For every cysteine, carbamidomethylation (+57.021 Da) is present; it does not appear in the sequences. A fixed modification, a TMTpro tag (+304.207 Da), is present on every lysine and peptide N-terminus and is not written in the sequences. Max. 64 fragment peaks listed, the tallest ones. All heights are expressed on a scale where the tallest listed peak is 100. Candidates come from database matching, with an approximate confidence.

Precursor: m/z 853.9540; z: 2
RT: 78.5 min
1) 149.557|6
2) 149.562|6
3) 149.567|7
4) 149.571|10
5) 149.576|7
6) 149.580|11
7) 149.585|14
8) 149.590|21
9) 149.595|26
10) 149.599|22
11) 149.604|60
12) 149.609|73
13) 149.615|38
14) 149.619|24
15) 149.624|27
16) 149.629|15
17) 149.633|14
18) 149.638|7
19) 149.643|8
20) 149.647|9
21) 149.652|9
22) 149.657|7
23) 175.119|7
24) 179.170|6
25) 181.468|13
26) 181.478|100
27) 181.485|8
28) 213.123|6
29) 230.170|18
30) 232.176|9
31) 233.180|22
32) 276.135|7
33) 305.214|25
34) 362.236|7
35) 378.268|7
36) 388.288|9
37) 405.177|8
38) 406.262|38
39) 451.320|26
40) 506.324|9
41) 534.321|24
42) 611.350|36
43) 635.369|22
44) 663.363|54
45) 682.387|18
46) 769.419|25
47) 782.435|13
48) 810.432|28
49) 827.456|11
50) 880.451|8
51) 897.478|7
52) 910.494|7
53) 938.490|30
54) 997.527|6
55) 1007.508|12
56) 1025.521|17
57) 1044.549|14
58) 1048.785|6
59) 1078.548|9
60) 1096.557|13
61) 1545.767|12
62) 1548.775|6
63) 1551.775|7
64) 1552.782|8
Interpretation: TQEFQSACK
Confidence: 99%
Mods: only the fixed ones
Theoretical neutral mass: 1705.8955 Da
Mass error: -1.2 ppm
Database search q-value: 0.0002
Observed mass: 1705.893 Da
Stretches of unproven order: none
Fragment ions: 451.32 -> y(1) | 611.35 -> y(2) | 682.39 -> y(3) | 769.42 -> y(4) | 897.48 -> y(5) | 1044.55 -> y(6) | 406.26 -> b(1) | 534.32 -> b(2) | 663.36 -> b(3) | 810.43 -> b(4) | 938.49 -> b(5) | 1025.52 -> b(6) | 1096.56 -> b(7) | 880.45 -> y(5)-NH3 | 1007.51 -> b(6)-H2O | 1078.55 -> b(7)-H2O | 378.27 -> a(1) | 506.32 -> a(2) | 635.37 -> a(3) | 782.44 -> a(4) | 910.49 -> a(5) | 997.53 -> a(6) | 405.18 -> internal-QEF | 305.21 -> whole tag

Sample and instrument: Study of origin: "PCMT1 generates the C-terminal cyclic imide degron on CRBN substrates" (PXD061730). Organisms in this study: Homo sapiens and Mus musculus. The study tests whether the enzyme PCMT1 forms the C-terminal cyclic imide degron recognised by cereblon (CRBN), and how PCMT1 and CRBN regulate substrates such as GLUL and PPA1. The deposited runs are high-pH fractions of one TMT-multiplexed proteome of hippocampus from wild-type and Crbn knockout mice, with 4 mice per genotype. Proteolytic enzyme: trypsin. The instrument was Orbitrap Eclipse, and the fragmentation method was HCD.